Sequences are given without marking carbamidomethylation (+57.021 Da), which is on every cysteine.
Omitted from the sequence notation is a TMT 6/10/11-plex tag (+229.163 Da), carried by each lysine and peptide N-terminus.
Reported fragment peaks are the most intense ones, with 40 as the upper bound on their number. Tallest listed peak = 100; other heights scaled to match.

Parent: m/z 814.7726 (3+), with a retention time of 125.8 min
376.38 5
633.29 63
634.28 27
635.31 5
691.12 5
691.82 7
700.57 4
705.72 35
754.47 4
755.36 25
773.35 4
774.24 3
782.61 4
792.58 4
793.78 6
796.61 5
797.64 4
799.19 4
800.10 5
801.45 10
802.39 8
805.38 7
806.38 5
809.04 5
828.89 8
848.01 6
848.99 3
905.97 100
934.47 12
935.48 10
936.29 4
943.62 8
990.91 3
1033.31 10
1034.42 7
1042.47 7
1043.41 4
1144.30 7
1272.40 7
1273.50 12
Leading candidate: LLTSELGVTEHVEGDPCK - 99%
Theoretical neutral mass: 2441.2878 Da | Mass error: +3.4 ppm | Explained intensity: 69% | Bond coverage: 8 of 17 | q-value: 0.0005 | Measured neutral mass: 2441.296 Da
Fragment matches:
905.97,b15++
633.29,y3
705.72,b11++
634.28,y3 isotope
755.36,b5-H2O or b12++
934.47,y6
1033.31,y7
1042.47,b8
805.38,y5
1034.42,y7 isotope
848.01,b14++
376.38,y1
806.38,y5 isotope
773.35,b5
1043.41,b8 isotope

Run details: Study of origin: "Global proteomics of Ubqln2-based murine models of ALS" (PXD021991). The study's record names Homo sapiens and Mus musculus. The sample: material: hippocampus; tmt channels: Ubqln2 knockout and wild type littermates mixed; method: TMT10-plex SPS-MS3, Orbitrap Fusion; fraction: 4. Digestion was done with trypsin. Method used for fragmentation: CID. Fragment m/z values are accurate only to about 0.5.